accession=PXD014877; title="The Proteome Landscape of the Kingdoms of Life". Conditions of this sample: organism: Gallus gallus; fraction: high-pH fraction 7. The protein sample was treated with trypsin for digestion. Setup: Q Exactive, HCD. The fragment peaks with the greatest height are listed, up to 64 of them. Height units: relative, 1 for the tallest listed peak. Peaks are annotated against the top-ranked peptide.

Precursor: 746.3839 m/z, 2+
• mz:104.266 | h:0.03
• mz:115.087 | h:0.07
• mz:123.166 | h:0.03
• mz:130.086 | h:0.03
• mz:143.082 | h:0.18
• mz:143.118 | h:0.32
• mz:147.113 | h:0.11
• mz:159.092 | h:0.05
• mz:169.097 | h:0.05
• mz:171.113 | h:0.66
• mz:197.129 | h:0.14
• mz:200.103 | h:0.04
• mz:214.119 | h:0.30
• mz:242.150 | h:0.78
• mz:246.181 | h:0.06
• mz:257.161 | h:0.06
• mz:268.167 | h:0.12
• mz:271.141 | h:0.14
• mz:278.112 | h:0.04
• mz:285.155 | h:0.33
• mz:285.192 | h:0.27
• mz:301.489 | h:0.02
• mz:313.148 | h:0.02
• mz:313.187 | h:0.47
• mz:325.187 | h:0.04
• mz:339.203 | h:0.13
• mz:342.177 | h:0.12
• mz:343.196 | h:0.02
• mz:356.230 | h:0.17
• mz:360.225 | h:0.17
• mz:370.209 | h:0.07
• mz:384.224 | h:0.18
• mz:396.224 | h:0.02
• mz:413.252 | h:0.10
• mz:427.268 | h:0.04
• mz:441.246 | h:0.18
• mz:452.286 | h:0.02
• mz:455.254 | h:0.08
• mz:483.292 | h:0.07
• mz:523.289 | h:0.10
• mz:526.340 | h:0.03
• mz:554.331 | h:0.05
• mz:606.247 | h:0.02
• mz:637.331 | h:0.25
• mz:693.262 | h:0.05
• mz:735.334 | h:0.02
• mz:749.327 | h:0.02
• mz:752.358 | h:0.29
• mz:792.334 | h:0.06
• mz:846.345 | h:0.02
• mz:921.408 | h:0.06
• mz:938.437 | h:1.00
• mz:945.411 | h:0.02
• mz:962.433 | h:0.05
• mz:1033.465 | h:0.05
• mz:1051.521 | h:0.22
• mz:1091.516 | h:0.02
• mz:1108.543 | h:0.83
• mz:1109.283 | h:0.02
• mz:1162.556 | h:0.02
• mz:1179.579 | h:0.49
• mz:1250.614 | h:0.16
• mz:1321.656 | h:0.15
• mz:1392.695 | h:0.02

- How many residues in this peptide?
  Peptide length = 14 residues.

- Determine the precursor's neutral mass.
  Applying (m/z − 1.00728) × 2 yields 1490.753 Da.

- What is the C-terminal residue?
  Lysine, symbol K.

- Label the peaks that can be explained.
    147.113 y1
  246.181 y2
  360.225 y3
  523.289 y4
  637.331 y5
  752.358 y6
  938.437 y7
  1051.521 y8
  1108.543 y9
  1179.579 y10
  1250.614 y11
  1321.656 y12
  1392.695 y13
  171.113 b2
  242.150 b3
  313.187 b4
  384.224 b5
  441.246 b6
  554.331 b7
  130.086 y1-NH3
  343.196 y3-NH3
  735.334 y6-NH3
  921.408 y7-NH3
  1091.516 y9-NH3
  1162.556 y10-NH3
  143.118 a2
  285.192 a4
  356.230 a5
  413.252 a6
  115.087 internal AA-CO
  143.082 internal AA
  200.103 internal AAG
  214.119 internal NV
  271.141 internal AAAG
  278.112 internal NY
  285.155 internal AAAA
  159.092 immonium W

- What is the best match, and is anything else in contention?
  VAAAAGIWDNYNVK [0.99]

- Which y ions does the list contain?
  y1, y2, y3, y4, y5, y6, y7, y8, y9, y10, y11, y12 and y13.